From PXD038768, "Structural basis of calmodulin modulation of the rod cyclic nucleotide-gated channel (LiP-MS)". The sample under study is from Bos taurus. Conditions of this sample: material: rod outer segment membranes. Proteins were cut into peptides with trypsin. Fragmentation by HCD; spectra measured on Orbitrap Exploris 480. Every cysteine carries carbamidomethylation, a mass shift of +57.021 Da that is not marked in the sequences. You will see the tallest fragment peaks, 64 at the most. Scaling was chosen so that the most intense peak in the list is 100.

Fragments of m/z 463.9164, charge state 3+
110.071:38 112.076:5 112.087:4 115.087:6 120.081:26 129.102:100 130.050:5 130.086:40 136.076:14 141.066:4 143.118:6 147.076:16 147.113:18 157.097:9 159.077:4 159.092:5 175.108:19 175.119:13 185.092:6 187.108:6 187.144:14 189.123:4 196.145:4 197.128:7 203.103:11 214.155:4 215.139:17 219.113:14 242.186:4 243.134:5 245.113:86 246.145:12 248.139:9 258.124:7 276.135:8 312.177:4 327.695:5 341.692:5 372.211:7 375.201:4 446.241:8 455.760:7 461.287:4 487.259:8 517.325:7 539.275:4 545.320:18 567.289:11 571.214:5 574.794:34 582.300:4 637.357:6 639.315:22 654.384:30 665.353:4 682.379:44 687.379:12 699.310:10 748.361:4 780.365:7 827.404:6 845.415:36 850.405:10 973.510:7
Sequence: TTTIKPGDDWKK
Match confidence: 99%
Competing matches: none in contention
PTMs: none; Molecular formula: C62H100N16O20; Calculated monoisotopic mass: 1388.7300 Da; Precursor mass error: -1.9 ppm; Share of listed intensity explained: 37%; Backbone bonds with an ion: 6 of 11; Species: Bos taurus; Measured neutral mass: 1388.727 Da; Residues the ladder does not order: T3-I4, G7-D9, W10-K11
What each peak is:
y1: 147.113
y3: 461.287
y6: 748.361
y7: 845.415
y8: 973.510
y8(2+): 487.259
b2: 203.103
y1-18: 129.102
y1-17: 130.086
y7-18: 827.404
b2-18: 185.092
b7-17: 682.379
b7-17(2+): 341.692
a2: 175.108
internal-PGDDW: 571.214
internal-PGDDWK: 699.310
imm(W): 159.092